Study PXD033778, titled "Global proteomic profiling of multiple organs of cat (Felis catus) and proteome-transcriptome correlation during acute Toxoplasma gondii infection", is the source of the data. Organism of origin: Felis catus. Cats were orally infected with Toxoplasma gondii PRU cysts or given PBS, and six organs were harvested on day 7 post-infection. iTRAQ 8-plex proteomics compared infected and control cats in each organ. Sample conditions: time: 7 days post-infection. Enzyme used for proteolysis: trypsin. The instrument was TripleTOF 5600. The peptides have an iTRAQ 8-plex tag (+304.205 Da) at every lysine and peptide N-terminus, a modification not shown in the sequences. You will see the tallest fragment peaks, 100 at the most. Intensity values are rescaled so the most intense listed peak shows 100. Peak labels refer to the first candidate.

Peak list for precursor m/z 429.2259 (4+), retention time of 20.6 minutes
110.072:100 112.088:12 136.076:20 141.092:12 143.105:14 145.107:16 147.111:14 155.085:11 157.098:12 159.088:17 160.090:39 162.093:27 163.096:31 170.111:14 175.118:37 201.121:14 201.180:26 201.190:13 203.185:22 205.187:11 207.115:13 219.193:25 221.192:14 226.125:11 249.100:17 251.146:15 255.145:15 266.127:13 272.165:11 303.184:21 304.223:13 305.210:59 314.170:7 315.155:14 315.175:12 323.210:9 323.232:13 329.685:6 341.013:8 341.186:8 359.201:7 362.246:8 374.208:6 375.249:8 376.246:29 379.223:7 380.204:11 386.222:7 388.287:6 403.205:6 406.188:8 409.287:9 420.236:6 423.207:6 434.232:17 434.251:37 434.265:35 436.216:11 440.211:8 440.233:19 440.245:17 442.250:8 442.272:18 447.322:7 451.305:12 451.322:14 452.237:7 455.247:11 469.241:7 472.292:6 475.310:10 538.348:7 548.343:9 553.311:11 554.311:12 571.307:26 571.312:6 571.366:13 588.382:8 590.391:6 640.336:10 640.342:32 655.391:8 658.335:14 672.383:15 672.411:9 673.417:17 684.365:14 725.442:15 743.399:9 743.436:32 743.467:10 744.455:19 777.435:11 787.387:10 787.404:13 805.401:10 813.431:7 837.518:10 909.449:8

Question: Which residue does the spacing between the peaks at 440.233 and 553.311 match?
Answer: They sit 113.078 apart, and that matches leucine or isoleucine (L/I) (residue mass 113.084).

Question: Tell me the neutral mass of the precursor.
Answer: From (m/z − 1.00728) × 4 we get 1712.874 Da.

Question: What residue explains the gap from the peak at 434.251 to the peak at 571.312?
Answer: Taking the difference yields 137.061, in agreement with histidine (H), residue mass 137.059.

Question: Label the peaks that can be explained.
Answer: 110.072 [H immonium], 305.210 [whole tag], 175.118 [y1], 434.251 [b1], 440.233 [y3], 658.335 [b3], 684.365 [y5], 787.404 [b4-H2O], 455.247 [y7²⁺], 553.311 [y4], 640.336 [b3-H2O], 805.401 [b4], 909.449 [y7], 403.205 [b4²⁺], 423.207 [y3-NH3], 571.312 [b2]

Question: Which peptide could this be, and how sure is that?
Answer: EHSFPQMLHQR
Certainty: 99%

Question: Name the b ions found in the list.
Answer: b1, b2, b3 and b4.